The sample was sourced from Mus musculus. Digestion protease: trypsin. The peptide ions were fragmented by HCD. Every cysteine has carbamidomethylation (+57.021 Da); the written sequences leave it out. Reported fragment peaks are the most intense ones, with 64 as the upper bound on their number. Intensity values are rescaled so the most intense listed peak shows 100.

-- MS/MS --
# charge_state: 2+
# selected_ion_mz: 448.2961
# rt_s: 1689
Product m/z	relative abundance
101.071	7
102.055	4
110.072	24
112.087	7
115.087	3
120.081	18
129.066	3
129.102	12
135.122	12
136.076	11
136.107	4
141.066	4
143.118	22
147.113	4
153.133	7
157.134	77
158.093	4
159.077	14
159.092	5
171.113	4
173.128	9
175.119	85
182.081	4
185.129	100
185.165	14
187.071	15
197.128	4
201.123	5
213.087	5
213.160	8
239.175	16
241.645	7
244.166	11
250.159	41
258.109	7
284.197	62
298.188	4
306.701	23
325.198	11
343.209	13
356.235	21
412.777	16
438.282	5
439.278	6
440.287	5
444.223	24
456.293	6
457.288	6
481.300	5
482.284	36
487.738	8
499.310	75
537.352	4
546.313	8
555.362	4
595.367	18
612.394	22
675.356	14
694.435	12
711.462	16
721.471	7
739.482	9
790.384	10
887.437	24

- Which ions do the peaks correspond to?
  y1 +R = 175.119 | y4 +PAR = 499.310 | y4(2+) = 250.159 | y5 +L = 612.394 | y5(2+) = 306.701 | y6 +V = 711.462 | y6(2+) = 356.235 | y7(2+) +L = 412.777 | b2 +AL = 185.129 | b3 +V = 284.197 | b7 = 721.471 | y1-17 = 158.093 | y4-18 = 481.300 | y4-17 = 482.284 | y4-17(2+) = 241.645 | y5-17 = 595.367 | y5-17(2+) = 298.188 | y6-17 = 694.435 | a2 = 157.134 | internal LV-28 = 185.165 | internal LV = 213.160 | internal PAR = 325.198 | internal LPAR = 438.282 | R-17 immonium = 112.087

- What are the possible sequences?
  1) ALVLPARR | 0.99

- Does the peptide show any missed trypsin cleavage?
  1 found, after R7.

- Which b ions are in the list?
  b2, b3 and b7.

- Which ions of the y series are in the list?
  y1, y4, y5, y6 and y7.

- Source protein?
  Collagen alpha-3(VI) chain (Col6a3, E9PWQ3), residues 2562 to 2569.